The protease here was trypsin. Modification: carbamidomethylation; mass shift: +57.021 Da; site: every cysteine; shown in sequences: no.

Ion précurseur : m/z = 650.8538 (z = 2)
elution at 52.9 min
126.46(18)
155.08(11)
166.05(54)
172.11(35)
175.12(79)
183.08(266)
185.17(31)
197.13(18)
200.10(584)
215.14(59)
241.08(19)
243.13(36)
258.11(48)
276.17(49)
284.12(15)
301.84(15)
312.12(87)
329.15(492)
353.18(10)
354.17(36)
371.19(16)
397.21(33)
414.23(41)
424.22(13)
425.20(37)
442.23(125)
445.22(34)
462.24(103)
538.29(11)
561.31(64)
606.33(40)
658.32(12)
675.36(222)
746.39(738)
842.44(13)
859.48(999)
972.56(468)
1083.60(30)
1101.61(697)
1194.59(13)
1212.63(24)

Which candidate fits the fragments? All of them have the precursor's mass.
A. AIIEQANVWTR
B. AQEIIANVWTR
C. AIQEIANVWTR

AQEIIANVWTR, listed as B.

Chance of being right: 99%
Assignments:
m/z 172.11: a2
m/z 175.12: y1
m/z 183.08: b2-NH3
m/z 200.10: b2
m/z 215.14: internal EI-CO
m/z 243.13: internal EI
m/z 258.11: internal QE
m/z 276.17: y2
m/z 312.12: b3-NH3
m/z 329.15: b3
m/z 353.18: internal QEI-H2O
m/z 371.19: internal QEI
m/z 414.23: a4
m/z 424.22: b4-H2O
m/z 425.20: b4-NH3
m/z 442.23: b4
m/z 445.22: y3-NH3
m/z 462.24: y3
m/z 538.29: b5-NH3
m/z 561.31: y4
m/z 606.33: y10-H2O²⁺
m/z 675.36: y5
m/z 746.39: y6
m/z 859.48: y7
m/z 972.56: y8
m/z 1083.60: y9-H2O
m/z 1101.61: y9
m/z 1212.63: y10-NH3